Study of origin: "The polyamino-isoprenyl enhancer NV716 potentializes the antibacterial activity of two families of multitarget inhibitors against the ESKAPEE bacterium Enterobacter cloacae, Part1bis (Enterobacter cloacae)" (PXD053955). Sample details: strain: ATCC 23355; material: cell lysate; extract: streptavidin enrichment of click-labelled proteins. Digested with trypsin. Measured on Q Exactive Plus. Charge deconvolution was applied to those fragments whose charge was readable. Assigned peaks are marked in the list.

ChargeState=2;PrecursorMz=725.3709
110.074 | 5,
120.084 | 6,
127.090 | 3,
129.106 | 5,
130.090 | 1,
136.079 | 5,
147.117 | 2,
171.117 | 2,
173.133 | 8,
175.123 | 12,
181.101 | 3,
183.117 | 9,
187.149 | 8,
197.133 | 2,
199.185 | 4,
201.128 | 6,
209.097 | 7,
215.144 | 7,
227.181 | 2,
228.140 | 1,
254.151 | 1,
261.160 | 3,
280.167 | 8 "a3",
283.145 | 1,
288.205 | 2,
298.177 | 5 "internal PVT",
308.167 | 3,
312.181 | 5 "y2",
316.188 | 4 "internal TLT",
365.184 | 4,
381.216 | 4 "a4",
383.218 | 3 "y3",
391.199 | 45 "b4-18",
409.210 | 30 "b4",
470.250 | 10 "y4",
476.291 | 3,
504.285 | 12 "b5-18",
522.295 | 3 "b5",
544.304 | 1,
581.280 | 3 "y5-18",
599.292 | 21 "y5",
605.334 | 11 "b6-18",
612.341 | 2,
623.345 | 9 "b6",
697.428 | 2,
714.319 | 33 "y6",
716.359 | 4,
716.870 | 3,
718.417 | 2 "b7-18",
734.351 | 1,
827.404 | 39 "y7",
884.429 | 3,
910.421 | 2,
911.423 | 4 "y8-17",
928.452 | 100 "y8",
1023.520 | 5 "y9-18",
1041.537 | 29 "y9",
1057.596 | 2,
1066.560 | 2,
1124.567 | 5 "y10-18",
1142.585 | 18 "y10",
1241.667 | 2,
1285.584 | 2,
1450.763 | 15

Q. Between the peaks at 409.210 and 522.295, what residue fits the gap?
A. Difference 113.085, in line with leucine or isoleucine (L/I) (residue mass 113.084).

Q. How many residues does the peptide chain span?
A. 13 amino acid residues.

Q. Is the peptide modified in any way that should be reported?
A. Yes. Present: cyclisation to pyroglutamate on the N-terminus.

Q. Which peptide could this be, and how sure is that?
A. (-17.03)-QPVTLTLDESAHR, probability 99%

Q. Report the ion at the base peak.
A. That's y8 at m/z 928.452, in other words the last 8 residues (TLDESAHR), charge 1+.

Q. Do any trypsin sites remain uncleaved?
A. Count: 0.

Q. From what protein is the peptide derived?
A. Histidine ammonia-lyase (hutH, A0A7H8UJL0), residues 22 to 34.

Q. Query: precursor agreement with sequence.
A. The error is +0.9 ppm, given a calculated m/z of 725.3703.